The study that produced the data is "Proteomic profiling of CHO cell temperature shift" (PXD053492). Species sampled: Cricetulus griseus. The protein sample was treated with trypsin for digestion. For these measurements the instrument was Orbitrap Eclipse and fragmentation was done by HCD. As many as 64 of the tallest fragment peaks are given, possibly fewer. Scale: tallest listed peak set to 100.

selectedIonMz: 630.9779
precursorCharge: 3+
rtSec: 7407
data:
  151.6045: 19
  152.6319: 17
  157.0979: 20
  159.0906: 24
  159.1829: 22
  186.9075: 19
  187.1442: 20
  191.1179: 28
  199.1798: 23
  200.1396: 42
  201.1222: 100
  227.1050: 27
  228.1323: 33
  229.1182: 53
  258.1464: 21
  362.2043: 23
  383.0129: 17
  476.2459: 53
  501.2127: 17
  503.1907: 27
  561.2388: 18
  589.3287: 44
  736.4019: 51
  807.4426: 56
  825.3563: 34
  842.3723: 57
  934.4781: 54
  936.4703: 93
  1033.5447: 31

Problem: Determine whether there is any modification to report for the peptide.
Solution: Yes, the peptide has carbamidomethylation on C4.

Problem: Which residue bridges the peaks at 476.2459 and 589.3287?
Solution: For a gap of 113.0828, the match is leucine or isoleucine (L/I), with residue mass 113.0841.

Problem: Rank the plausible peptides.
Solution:
1. NLDC[+57.0215]PELIEAFLNSQK - 0.99

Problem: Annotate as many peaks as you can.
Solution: 201.1222 = internal LD-CO | 936.4703 = y8 | 842.3723 = b7 | 807.4426 = y7 | 476.2459 = y4 | 229.1182 = internal LD | 736.4019 = y6 | 589.3287 = y5 | 200.1396 = a2 | 825.3563 = b7-NH3 | 228.1323 = b2 | 503.1907 = b4 | 362.2043 = y3 | 258.1464 = y2-NH3

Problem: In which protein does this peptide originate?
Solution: Chromobox protein-like 3 (I79_004410, G3H2J7), residues 74 to 89 (shared; other genes: 3).

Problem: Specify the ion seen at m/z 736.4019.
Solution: m/z 736.4019 corresponds to y6, i.e. the last 6 residues (FLNSQK), charge 1+.

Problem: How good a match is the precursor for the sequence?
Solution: theoretical_mz=630.9804; error=-3.9 ppm.